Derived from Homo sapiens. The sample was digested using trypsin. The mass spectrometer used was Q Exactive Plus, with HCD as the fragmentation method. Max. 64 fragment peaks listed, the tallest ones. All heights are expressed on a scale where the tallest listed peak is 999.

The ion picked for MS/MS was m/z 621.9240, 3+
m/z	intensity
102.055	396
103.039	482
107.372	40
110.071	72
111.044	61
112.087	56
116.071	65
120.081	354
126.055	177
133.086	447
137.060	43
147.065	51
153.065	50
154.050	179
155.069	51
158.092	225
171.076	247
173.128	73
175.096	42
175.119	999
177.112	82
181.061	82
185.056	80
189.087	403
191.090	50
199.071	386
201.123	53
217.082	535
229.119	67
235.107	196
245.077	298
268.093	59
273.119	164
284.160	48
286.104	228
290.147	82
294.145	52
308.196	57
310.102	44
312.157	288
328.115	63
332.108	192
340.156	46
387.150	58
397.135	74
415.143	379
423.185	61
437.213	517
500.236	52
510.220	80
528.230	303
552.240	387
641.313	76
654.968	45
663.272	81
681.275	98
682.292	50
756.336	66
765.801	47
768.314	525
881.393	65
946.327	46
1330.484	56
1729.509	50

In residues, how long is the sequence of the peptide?
Number of residues: 15.

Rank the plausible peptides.
#1 SES[Phospho]ELIDELSEDFDR (0.90)
#2 S[Phospho]ESELIDELSEDFDR (0.10)

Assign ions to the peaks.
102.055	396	immonium E
103.039	482	unknown
107.372	40	unknown
110.071	72	unknown
111.044	61	unknown
112.087	56	immonium R-NH3
116.071	65	unknown
120.081	354	immonium F
126.055	177	unknown
133.086	447	unknown
137.060	43	unknown
147.065	51	unknown
153.065	50	unknown
154.050	179	unknown
155.069	51	unknown
158.092	225	y1-NH3
171.076	247	unknown
173.128	73	int(LS-CO)
175.096	42	unknown
175.119	999	y1
177.112	82	unknown
181.061	82	unknown
185.056	80	unknown
189.087	403	a2
191.090	50	unknown
199.071	386	b2-H2O
201.123	53	int(LS)
217.082	535	b2
229.119	67	int(ID)
235.107	196	unknown
245.077	298	int(DE)
268.093	59	unknown
273.119	164	y2-NH3
284.160	48	unknown
286.104	228	b3-H3PO4
290.147	82	y2
294.145	52	unknown
308.196	57	unknown
310.102	44	unknown
312.157	288	unknown
328.115	63	unknown
332.108	192	int(SED)
340.156	46	unknown
387.150	58	unknown
397.135	74	unknown
415.143	379	b4-H3PO4
423.185	61	unknown
437.213	517	y3
500.236	52	unknown
510.220	80	unknown
528.230	303	b5-H3PO4
552.240	387	y4
641.313	76	b6-H3PO4
654.968	45	unknown
663.272	81	y5-H2O
681.275	98	unknown
682.292	50	unknown
756.336	66	b7-H3PO4
765.801	47	unknown
768.314	525	y6
881.393	65	y7
946.327	46	unknown
1330.484	56	unknown
1729.509	50	unknown